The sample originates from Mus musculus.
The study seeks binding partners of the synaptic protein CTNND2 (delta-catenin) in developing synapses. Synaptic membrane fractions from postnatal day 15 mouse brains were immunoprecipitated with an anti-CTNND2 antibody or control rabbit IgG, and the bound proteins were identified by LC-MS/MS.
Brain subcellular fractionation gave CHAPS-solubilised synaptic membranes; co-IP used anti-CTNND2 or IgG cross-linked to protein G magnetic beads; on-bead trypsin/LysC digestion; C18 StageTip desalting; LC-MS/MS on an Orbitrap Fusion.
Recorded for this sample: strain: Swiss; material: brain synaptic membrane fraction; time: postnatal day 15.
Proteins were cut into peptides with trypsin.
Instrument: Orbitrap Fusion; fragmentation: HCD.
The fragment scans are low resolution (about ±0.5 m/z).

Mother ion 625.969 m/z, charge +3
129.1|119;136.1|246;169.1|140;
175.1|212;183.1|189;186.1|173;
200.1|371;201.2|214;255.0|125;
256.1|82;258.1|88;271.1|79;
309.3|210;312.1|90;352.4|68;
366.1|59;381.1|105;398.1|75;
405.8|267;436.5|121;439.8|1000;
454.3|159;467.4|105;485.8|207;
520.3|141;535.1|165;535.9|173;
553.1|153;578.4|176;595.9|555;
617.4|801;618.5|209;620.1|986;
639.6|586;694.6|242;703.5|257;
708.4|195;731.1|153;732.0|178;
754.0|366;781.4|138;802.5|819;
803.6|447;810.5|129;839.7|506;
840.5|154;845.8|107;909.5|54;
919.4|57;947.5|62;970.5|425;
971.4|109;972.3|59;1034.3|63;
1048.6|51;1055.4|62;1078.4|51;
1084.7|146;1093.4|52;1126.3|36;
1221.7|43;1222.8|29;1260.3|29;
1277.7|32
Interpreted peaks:
p-H2O^3	620.1
y15^2	802.5
y12^2	639.6
y11^2	595.9
y14^2	754.0
y7^2	405.8
y13^2	703.5
y1	175.1
b2	186.1
b2-NH3	169.1
y7	810.5
b3-H2O	255.0
y16^2	845.8
b10-H2O^2	467.4
y10	1093.4
b11-H2O	1048.6
y12	1277.7
Potential peptides:
  QGSPTQSPPADTSFGSRR, high
Calculated monoisotopic mass: 1874.8871 Da | Source protein: Regulating synaptic membrane exocytosis protein 1 (Rims1, Q99NE5) | Location: 1021-1038 | Taxon: Mus musculus | Residues the ladder does not order: Q1-G2, P9-D11, T12-R17